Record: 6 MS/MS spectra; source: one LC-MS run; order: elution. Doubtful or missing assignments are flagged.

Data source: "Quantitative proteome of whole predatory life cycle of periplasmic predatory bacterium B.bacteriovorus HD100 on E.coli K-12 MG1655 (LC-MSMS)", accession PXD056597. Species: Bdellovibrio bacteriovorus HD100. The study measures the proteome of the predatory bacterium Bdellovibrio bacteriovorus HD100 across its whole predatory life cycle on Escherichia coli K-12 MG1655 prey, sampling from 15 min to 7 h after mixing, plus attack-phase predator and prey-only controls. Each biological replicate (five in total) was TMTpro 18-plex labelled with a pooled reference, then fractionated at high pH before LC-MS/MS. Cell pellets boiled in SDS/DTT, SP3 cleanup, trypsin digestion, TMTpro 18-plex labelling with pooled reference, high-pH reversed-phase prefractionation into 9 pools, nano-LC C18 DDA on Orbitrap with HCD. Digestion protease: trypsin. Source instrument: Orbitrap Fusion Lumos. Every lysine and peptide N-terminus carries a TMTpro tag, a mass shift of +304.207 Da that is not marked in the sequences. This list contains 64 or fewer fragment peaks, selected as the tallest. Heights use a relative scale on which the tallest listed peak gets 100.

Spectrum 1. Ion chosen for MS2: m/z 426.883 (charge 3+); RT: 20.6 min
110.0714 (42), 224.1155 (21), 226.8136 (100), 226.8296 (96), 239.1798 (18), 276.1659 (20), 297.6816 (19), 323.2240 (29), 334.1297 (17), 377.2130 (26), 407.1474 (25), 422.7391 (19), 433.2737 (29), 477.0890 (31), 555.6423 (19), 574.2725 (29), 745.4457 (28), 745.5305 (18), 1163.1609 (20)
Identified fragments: no ion series assigned
Rank 1: no peptide assigned
Neutral mass: 1277.627 Da

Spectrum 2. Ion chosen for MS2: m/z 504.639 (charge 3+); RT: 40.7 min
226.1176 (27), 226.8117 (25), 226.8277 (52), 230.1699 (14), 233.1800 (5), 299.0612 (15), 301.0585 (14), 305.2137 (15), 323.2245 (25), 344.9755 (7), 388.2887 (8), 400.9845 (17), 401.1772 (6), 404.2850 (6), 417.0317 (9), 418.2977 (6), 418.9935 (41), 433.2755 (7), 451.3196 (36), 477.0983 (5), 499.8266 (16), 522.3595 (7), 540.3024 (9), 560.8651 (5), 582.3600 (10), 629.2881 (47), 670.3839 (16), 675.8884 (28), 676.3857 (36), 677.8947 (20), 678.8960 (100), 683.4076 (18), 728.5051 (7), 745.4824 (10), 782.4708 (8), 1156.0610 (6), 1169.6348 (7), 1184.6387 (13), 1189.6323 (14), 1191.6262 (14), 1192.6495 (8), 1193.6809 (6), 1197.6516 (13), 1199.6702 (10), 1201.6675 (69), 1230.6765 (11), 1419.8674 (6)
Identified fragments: no ion series assigned
Rank 1: unknown
Neutral mass: 1510.895 Da

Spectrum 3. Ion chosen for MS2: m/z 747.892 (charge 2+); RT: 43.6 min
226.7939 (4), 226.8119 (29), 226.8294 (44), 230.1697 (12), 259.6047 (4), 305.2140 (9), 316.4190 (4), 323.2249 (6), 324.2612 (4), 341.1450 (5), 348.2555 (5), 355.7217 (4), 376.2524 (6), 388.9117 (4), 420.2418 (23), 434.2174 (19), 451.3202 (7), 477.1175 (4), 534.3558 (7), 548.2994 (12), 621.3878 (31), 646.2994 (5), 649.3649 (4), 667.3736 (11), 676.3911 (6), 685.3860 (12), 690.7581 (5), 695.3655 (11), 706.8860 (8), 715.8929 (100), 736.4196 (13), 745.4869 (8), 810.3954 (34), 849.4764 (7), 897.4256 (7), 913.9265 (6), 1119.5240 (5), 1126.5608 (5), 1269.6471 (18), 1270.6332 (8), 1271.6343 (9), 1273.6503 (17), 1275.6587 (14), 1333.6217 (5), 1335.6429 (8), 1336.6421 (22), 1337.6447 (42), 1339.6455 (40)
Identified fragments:
y1 +K	451.3202
y3 +SM[Oxidation]	685.3860
b1 +D	420.2418
b4 +FDQ	810.3954
b5 +S	897.4256
y2-CH4SO	534.3558
y3-CH4SO	621.3878
y3-H2O	667.3736
precursor-CH4SO++	715.8929
whole tag	305.2140
Rank 1: DFDQSM[Oxidation]K (45%); none of these (55%)
Neutral mass: 1493.769 Da

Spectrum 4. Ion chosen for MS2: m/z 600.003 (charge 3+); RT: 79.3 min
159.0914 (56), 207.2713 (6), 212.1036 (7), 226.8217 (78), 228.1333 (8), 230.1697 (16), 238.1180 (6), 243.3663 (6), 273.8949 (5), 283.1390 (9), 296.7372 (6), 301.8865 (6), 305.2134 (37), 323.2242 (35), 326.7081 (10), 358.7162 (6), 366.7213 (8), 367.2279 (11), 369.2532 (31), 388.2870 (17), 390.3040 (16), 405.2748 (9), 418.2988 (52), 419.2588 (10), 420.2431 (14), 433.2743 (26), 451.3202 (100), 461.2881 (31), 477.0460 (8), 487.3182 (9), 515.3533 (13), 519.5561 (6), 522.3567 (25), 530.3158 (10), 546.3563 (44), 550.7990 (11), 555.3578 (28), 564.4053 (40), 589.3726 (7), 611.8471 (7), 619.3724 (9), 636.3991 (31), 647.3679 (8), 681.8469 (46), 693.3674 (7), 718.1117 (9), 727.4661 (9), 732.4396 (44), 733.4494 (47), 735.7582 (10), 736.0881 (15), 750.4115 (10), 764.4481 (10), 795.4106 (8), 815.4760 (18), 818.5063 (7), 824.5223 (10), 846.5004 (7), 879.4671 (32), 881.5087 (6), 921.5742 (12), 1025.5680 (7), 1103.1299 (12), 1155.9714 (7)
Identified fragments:
y1 +K	451.3202
y2 +A	522.3567
y3 +N	636.3991
y4 +P	733.4494
y4++	367.2279
b1 +Q	433.2743
b2 +L	546.3563
b3 +W	732.4396
b4 +M[Oxidation]	879.4671
y3-NH3	619.3724
y4-NH3++	358.7162
b4-CH4SO	815.4760
a1	405.2748
internal PNA	283.1390
imm. W	159.0914
whole tag	305.2134
Rank 1: QLWM[Oxidation]WPNAK (99%)
Protein match: 3-methylcrotonoyl-CoA carboxylase beta subunit (mccB, Q6MHG5) | Species: Bdellovibrio bacteriovorus | Neutral mass: 1796.987 Da

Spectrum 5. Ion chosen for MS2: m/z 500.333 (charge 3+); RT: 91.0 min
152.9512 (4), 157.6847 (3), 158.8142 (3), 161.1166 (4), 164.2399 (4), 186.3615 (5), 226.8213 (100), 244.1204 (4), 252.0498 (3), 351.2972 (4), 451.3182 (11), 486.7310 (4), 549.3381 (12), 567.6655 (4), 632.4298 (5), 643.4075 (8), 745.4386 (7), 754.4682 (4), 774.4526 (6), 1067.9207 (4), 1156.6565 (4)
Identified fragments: no ion series assigned
Rank 1: unidentified
Neutral mass: 1497.977 Da

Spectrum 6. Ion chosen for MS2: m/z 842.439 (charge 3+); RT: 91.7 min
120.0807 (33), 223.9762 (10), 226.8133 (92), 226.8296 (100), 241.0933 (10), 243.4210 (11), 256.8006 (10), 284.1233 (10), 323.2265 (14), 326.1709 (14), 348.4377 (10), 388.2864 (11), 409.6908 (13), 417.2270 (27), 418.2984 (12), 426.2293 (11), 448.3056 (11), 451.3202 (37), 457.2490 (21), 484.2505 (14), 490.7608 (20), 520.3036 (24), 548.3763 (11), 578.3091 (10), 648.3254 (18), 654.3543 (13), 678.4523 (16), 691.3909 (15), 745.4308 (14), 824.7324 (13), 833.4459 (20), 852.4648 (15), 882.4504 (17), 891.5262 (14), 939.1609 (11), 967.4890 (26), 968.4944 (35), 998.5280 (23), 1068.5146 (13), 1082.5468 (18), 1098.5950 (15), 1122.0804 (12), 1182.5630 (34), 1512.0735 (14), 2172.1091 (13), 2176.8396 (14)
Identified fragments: no ion series assigned
Rank 1: no confident match
Neutral mass: 2524.295 Da